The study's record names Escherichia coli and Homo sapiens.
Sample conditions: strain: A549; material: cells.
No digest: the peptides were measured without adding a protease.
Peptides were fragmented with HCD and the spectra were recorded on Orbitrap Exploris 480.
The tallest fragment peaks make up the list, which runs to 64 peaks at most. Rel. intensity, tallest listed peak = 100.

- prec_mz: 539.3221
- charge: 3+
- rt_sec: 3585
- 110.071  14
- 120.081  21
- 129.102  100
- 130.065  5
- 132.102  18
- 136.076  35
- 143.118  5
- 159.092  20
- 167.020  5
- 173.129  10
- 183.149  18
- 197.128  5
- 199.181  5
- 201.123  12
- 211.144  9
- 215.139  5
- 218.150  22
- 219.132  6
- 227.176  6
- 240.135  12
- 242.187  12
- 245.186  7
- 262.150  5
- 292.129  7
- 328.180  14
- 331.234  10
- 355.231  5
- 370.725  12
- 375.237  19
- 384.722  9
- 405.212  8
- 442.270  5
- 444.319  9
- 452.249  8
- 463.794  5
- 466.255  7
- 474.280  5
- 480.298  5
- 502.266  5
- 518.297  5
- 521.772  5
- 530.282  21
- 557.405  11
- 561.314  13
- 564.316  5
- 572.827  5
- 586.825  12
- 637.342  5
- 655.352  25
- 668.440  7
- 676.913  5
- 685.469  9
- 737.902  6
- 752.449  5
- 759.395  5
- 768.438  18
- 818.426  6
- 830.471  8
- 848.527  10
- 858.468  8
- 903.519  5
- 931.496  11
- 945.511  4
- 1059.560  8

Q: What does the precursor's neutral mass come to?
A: By the relation M = (m/z − 1.00728) × 3, M is 1614.944 Da.

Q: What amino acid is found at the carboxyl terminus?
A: A = alanine.

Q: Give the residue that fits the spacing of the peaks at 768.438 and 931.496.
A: Difference 163.058, in line with tyrosine (Y) (residue mass 163.063).

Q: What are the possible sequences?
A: RKAPSDLYQIILKA, confident

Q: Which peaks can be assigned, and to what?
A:
136.076: imm Y
201.123: y2-NH3
218.150: y2
262.150: b5-NH3++
328.180: b6++
331.234: y3
384.722: b7++
405.212: internal-LYQ
444.319: y4
466.255: b8++
518.297: internal-LYQI
521.772: b9-NH3++
530.282: b9++
557.405: y5
586.825: b10++
637.342: b6-H2O
655.352: b6
668.440: y6-NH3
768.438: b7
848.527: y7
931.496: b8
1059.560: b9